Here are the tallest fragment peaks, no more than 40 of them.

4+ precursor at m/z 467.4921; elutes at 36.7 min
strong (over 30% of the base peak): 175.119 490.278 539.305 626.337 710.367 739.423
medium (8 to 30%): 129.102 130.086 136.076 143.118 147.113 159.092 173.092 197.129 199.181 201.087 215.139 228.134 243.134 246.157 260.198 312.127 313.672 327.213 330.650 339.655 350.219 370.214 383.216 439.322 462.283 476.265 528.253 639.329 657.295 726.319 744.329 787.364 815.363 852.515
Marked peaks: y1 = 175.119 | y2 = 246.157 | y3 = 383.216 | y5 = 539.305 | y6 = 626.337 | y6²⁺ = 313.672 | y7 = 739.423 | y7²⁺ = 370.214 | b6 = 528.253 | b7 = 657.295 | b8 = 744.329 | b9 = 815.363 | b8-H2O = 726.319 | int. AE-CO = 173.092 | int. AE = 201.087 | int. EL-CO = 215.139 | int. EL = 243.134
Top candidate: AAGRGDESAAELLSGVHAR, 99%
PTMs: none
Calculated monoisotopic mass: 1865.9344 Da
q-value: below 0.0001

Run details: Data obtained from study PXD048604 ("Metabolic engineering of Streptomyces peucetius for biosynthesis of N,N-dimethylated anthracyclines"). The sample was taken from Streptomyces peucetius subsp. caesius. The digestion used trypsin. Spectra from Q Exactive HF, fragmentation method HCD.